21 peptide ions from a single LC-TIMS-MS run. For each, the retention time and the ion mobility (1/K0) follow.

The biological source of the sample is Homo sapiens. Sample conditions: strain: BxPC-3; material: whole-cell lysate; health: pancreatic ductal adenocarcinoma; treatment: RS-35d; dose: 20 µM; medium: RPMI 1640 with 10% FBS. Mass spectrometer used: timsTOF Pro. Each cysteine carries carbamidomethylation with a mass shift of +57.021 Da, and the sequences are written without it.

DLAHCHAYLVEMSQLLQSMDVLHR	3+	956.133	54.1	1.186
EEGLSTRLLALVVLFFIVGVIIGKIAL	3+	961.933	58.9	1.197
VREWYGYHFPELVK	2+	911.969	36.2	1.158
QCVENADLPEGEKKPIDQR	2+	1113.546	19.8	1.184
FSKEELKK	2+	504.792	7.9	0.834
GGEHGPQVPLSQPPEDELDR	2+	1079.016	29.6	1.180
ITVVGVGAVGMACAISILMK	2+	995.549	59.3	1.209
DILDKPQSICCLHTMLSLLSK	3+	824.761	49.8	0.980
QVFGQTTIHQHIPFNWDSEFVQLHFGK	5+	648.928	45.4	0.946
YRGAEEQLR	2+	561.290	13.3	0.867
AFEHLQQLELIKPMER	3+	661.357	36.6	0.959
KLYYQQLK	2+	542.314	18.6	0.899
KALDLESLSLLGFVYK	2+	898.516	53.6	1.156
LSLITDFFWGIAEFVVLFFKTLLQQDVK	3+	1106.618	59.0	1.261
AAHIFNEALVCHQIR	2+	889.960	27.4	1.137
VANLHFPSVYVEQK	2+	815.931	33.9	1.089
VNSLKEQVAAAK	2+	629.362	15.7	1.014
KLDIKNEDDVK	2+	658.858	15.0	0.957
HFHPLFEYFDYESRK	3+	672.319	35.5	0.934
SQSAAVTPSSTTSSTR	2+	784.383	14.5	1.020
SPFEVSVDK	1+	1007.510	26.8	1.258